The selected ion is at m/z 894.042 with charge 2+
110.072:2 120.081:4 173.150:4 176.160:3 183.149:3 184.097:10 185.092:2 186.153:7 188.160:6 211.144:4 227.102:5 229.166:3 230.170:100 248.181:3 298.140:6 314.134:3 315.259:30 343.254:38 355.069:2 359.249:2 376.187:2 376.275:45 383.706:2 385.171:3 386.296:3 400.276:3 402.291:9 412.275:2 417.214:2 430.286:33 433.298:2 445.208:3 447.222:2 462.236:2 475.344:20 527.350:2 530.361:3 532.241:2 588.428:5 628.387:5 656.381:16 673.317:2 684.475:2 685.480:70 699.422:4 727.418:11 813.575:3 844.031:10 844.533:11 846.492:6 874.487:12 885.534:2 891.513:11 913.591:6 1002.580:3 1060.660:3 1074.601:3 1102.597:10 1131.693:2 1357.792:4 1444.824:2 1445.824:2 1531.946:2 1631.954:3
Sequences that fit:
1) [TMT6plex]-ISPEAFK[Succinyl]PLVK[TMT6plex] | fairly high
Formula: C79[13C]8H141N15[15N]2O22
Theoretical neutral mass: 1786.0646 Da
Intensity explained: 82%
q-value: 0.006
Species: Mus musculus
Neutral mass: 1786.069 Da
Residues whose order the peaks leave open: P3-E4
Marked peaks:
110.072 2 none
120.081 4 imm F
173.150 4 none
176.160 3 none
183.149 3 internal PL-CO
184.097 10 none
185.092 2 internal SP
186.153 7 none
188.160 6 none
211.144 4 internal PL
227.102 5 internal PE
229.166 3 none
230.170 100 cleaved tag
248.181 3 none
298.140 6 internal PEA
314.134 3 internal SPE
315.259 30 a1
343.254 38 b1
355.069 2 none
359.249 2 y1-NH3
376.187 2 internal FK[Succinyl]
376.275 45 y1
383.706 2 none
385.171 3 internal SPEA
386.296 3 none
400.276 3 none
402.291 9 a2
412.275 2 b2-H2O
417.214 2 none
430.286 33 b2
433.298 2 none
445.208 3 internal PEAF
447.222 2 internal AFK[Succinyl]
462.236 2 none
475.344 20 y2
527.350 2 none
530.361 3 none
532.241 2 none
588.428 5 y3
628.387 5 a4
656.381 16 b4
673.317 2 internal PEAFK[Succinyl]
684.475 2 none
685.480 70 y4
699.422 4 a5
727.418 11 b5
813.575 3 none
844.031 10 none
844.533 11 none
846.492 6 a6
874.487 12 b6
885.534 2 prec-NH3^2
891.513 11 none
913.591 6 y5
1002.580 3 none
1060.660 3 y6
1074.601 3 a7
1102.597 10 b7
1131.693 2 y7
1357.792 4 y9
1444.824 2 y10
1445.824 2 y10 iso1
1531.946 2 none
1631.954 3 none

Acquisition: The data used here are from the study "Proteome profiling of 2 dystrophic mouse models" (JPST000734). Source organism: Mus musculus. Conditions of this sample: strain: C57BL/6 background; material: tibialis anterior muscle; health: mixed: healthy and Duchenne muscular dystrophy models; multiplexed genotypes: wild type, mdx, mdx52 (3 mice each); fraction: IEF fraction 56. The proteins had been digested by trypsin. The mass spectrometer used was Q Exactive, with HCD as the fragmentation method.